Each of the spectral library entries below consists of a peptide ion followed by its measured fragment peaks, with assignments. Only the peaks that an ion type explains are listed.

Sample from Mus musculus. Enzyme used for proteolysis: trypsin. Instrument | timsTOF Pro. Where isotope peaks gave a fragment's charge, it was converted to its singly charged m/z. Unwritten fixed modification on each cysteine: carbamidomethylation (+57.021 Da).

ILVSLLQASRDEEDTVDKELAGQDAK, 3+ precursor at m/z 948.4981
413.27 13 b4
508.35 23 b5-H2O
518.26 22 y5
526.36 14 b5
589.29 14 y6
702.38 23 y7
831.42 20 y8
1074.54 36 y10
1274.66 22 y12
1300.65 12 y24-NH3 2+
1309.15 51 y24 2+
1670.85 11 b15
2076.98 27 y19
2142.11 21 b19
2188.00 12 y20-NH3
2205.04 54 y20
2255.16 11 b20
2318.12 41 y21
2431.22 27 y22
2500.22 18 y23-H2O
2518.23 59 y23
2626.33 22 b24
2843.47 999 prec
Reliability: firm, 99%

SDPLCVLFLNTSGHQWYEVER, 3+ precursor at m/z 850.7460
300.12 39 b3
395.19 17 b4-H2O
413.20 31 b4
532.27 24 y4
573.23 63 b5
672.30 46 b6
696.33 32 y11 2+
753.34 92 y12 2+
785.38 64 b7
931.45 19 y15-NH3 2+
989.50 118 y16 2+
1141.58 28 b10-H2O
1618.77 37 y13
1765.84 133 y14
1878.92 260 y15
2138.02 366 y17
2251.11 89 y18
2348.16 999 y19
Reliability: firm, 99%